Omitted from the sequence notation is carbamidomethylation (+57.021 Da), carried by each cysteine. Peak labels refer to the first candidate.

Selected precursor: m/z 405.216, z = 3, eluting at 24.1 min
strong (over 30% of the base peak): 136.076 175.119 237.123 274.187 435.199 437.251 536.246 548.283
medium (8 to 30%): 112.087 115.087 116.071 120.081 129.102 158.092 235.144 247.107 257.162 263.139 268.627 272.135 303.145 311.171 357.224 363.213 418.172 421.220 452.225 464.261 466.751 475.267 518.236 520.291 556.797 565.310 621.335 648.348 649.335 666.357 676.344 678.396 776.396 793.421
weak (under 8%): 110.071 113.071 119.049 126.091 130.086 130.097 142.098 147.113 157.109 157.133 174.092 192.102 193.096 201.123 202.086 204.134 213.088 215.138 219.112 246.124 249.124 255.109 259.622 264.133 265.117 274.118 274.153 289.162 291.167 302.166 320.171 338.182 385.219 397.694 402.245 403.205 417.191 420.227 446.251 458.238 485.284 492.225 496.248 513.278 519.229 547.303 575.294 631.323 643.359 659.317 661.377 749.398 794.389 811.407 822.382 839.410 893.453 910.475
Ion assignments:
- R-NH3 immonium, 112.087
- Y immonium, 136.076
- y1-H2O, 157.109
- y1-NH3, 158.092
- y1, 175.119
- int. YV-CO, 235.144
- a2, 237.123
- b2-H2O, 247.107
- y2-NH3, 257.162
- b4-H2O²⁺, 259.622
- int. YV, 263.139
- b2, 265.117
- b4²⁺, 268.627
- int. RD, 272.135
- y2, 274.187
- int. YR, 320.171
- int. RDL, 385.219
- b3-H2O, 403.205
- y3-NH3, 420.227
- b3, 421.220
- int. YRD, 435.199
- y3, 437.251
- y7-NH3²⁺, 466.751
- y7²⁺, 475.267
- int. RDLQ, 513.278
- b4-H2O, 518.236
- b4, 536.246
- y4-H2O, 547.303
- y4-NH3, 548.283
- y8²⁺, 556.797
- y4, 565.310
- a5, 621.335
- b5-H2O, 631.323
- b5, 649.335
- y5, 678.396
- y6-NH3, 776.396
- y6, 793.421
Proposed sequence: TYRDLQYVR
Posterior probability: 0.99

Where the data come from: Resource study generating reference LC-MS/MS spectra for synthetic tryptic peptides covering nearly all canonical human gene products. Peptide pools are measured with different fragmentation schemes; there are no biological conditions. Experimental condition: run type: standard. Fragmentation technique: HCD. The sample consists of synthetic peptides.